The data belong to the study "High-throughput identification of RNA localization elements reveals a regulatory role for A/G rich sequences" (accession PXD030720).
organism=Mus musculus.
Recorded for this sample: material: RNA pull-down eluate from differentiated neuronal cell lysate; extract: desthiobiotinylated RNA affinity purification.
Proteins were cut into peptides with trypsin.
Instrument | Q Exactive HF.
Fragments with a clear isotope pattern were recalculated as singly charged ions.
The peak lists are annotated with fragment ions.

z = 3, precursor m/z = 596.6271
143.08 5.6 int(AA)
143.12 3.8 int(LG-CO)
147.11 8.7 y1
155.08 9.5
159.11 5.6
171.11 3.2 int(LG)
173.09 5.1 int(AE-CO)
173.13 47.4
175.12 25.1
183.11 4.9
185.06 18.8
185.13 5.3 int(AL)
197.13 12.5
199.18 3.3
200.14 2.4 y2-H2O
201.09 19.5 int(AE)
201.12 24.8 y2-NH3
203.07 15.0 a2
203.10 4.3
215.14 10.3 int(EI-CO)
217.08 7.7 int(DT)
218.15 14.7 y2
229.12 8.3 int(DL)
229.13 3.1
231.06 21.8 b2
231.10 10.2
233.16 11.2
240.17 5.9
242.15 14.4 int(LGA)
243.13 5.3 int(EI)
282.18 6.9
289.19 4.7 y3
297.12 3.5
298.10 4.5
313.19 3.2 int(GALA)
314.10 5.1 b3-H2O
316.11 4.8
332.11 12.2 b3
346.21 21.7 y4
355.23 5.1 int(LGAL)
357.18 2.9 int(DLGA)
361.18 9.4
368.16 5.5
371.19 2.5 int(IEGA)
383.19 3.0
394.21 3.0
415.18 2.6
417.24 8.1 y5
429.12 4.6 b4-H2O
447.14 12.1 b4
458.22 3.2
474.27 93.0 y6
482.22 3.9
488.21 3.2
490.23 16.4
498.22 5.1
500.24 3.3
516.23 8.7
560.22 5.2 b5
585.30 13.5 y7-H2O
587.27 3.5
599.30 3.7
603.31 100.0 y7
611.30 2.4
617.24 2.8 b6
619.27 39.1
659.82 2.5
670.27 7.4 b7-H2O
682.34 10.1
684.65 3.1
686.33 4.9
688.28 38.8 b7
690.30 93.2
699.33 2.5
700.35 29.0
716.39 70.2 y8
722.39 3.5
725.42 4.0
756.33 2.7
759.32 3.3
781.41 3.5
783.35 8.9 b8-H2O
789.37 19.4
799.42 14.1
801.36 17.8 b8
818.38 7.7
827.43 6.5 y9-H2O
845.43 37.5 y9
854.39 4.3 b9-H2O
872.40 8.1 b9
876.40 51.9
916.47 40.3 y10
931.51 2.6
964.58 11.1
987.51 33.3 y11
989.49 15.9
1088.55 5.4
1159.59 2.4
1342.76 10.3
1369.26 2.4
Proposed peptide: DDTDLGALAAEIEGAGAAK
Assignment confidence: 99%
Theoretical neutral mass: 1786.8585 Da
Mass error: +0.5 ppm
Intensity explained: 55%
Bonds covered: 17 of 18
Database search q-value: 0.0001
Protein: Eukaryotic translation initiation factor 5B (Eif5b, Q05D44)
Residues: 15-33
Observed mass: 1786.859 Da
Stretches of unproven order: none